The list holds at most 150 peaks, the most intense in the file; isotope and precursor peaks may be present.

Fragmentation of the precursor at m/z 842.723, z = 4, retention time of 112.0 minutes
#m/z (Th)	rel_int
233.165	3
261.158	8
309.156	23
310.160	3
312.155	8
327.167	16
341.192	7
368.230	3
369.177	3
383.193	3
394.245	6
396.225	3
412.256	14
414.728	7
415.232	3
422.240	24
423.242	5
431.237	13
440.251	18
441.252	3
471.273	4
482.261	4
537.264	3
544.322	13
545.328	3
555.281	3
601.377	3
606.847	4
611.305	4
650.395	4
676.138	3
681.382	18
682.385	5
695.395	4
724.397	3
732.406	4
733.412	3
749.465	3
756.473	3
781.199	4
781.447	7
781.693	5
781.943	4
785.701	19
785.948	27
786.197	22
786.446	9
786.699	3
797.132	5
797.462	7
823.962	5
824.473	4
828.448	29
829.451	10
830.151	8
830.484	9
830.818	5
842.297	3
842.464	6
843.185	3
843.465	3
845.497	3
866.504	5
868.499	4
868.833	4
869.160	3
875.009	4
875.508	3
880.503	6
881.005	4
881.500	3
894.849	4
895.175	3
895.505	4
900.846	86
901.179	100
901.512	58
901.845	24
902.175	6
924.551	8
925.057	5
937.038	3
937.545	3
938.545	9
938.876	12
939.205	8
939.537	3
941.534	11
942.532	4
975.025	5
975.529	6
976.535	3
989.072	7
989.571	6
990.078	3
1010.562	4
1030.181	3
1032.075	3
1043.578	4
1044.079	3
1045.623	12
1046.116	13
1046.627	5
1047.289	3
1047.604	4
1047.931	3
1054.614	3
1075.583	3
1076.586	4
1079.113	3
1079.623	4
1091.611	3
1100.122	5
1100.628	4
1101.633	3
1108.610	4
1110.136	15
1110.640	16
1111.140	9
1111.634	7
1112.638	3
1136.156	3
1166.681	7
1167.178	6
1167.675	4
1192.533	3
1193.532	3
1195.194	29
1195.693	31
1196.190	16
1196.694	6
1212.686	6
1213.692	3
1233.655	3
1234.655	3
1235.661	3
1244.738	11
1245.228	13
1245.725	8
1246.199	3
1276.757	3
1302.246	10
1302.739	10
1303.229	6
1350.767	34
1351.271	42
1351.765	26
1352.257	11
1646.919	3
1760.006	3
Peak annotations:
ion	m/z
y4	431.237
y5 +L	544.322
y6 +H	681.382
y6++	341.192
y7 +F	828.448
y7++	414.728
y8 +I	941.534
y8++	471.273
y9 +L	1054.614
y11 +TG	1212.686
y11++	606.847
y17++	924.551
y18++ +E	989.072
y19++ +L	1045.623
y20++ +E	1110.136
y21++ +L	1166.681
y22++ +G	1195.194
y22+++	797.132
y23++ +V	1244.738
y23+++	830.151
y24++ +D	1302.246
y24+++	868.499
y25++ +P	1350.767
y25+++	900.846
y26+++ +L	938.545
y30++++	785.701
b4	383.193
b6 +AT	555.281
y16-NH3++	866.504
b6-H2O	537.264
int PDV	312.155
int PGAT	327.167
int PDVG	369.177
int PGATL	440.251
int PDVGL	482.261
int PDVGLE	611.305
y7++ M+1	415.232
int PGATL M+1	441.252
y5 M+1	545.328
y6 M+1	682.385
y30++++ M+1	785.948
y30++++ M+2	786.197
y30++++ M+3	786.446
y22+++ M+1	797.462
y7 M+1	829.451
y23+++ M+1	830.484
y23+++ M+2	830.818
y24+++ M+1	868.833
y24+++ M+2	869.160
y25+++ M+1	901.179
y25+++ M+2	901.512
y25+++ M+3	901.845
y17++ M+1	925.057
y26+++ M+1	938.876
y26+++ M+2	939.205
y26+++ M+3	939.537
y8 M+1	942.532
y18++ M+1	989.571
y18++ M+2	990.078
y19++ M+1	1046.116
y19++ M+2	1046.627
y20++ M+1	1110.640
y20++ M+2	1111.140
y20++ M+3	1111.634
y21++ M+1	1167.178
y21++ M+2	1167.675
y22++ M+1	1195.693
y22++ M+2	1196.190
y22++ M+3	1196.694
y11 M+1	1213.692
y24++ M+1	1302.739
y25++ M+1	1351.271
y25++ M+2	1351.765
y25++ M+3	1352.257
Likeliest peptide: DLPGATLPDVGLELEVRPLAVTGLIFHLGQAR, 99%
Elemental formula: C153H251N41O44; Theoretical neutral mass: 3366.8664 Da; Taxon: Homo sapiens; Residues the ladder does not order: D1-L2, P3-G4, A5-T6, V16-V21, T22-G23, G29-R32

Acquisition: Taxon: Homo sapiens. Conditions of this sample: material: lung tissue; clinical group: adjacent non-malignant lung tissue; method: nanoLC-MS/MS, Q Exactive Plus, data-dependent, label-free. Fragmentation was done with HCD.